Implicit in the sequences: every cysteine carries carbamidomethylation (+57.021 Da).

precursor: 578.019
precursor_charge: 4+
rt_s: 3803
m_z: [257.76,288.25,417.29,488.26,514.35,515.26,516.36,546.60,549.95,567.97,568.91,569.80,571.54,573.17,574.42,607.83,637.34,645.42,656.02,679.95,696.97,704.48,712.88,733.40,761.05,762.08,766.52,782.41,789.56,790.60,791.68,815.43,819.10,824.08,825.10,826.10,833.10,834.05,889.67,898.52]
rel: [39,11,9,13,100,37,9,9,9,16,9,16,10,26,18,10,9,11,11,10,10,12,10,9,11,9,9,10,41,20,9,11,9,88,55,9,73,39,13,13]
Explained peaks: 288.25 y2 +IR, 417.29 y3 +E, 514.35 y4 +P, 257.76 y4++, 645.42 y5 +M, 488.26 b4, 656.02 b11++, 704.48 b12++ +P, 761.05 b13++ +L, 833.10 b15++ +GS, 898.52 b16++ +M, 824.08 b15-H2O++, 789.56 b14++ or y7, 515.26 y4 13C
Suggested sequence: DKEDPQEM[+15.9949]PHSPLGSMPEIR
Match confidence: 0.90
Molecular formula: C96H153N27O35S2
Calculated mass: 2308.0464 Da
Bond coverage: 8 of 19
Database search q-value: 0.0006
Species: Homo sapiens
Residues whose order the peaks leave open: D1-D4, P5-S11, G14-S15, I19-R20

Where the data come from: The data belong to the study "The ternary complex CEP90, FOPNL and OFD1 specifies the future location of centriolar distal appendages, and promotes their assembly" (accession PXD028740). Taxonomy: Homo sapiens. Sample details: strain: HEK293 Flp-In T-REx; material: centrosome-nucleus complexes; extract: streptavidin pull-down (BioID). The peptides come from proteins digested with trypsin. Instrument used: Orbitrap Fusion. Fragmentation used: CID. Fragment tolerance: 0.5 m/z.